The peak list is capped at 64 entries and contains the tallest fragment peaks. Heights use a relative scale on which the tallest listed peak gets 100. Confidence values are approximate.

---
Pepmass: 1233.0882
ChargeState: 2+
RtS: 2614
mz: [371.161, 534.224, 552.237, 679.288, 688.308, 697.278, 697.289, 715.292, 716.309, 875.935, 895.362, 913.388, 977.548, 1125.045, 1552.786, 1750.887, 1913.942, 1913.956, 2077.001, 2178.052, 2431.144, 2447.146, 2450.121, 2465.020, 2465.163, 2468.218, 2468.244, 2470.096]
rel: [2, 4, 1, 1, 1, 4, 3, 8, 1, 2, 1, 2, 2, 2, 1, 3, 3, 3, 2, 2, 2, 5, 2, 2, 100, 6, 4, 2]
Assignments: prec (2465.163), b6 (715.292), b5-H2O (534.224), b6-H2O (697.278), y16 (1750.887), y17 (1913.942), y9 (977.548), y16²⁺ (875.935), b8 (913.388), y19 (2178.052), y20²⁺ (1125.045), b4-H2O (371.161), y18 (2077.001), y14 (1552.786), b5 (552.237)
Possible sequences:
* Q(deam)SATYYPTPNSNYGYGNINVLK, 90%
Modifications: deamidation on Q1
Molecular formula: C111H161N27O37
Calculated monoisotopic mass: 2464.1547 Da
Mass error: +2.9 ppm
Explained intensity: 80%
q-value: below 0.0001

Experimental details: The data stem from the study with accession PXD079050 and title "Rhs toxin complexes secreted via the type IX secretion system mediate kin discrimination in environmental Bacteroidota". The sample derives from Chryseobacterium nematophagum. Sample conditions: material: culture supernatant (secreted proteins); genotype: wild type; time: overnight culture; extract: TCA precipitation. The protein sample was treated with trypsin for digestion. What were the spectra measured on? timsTOF HT.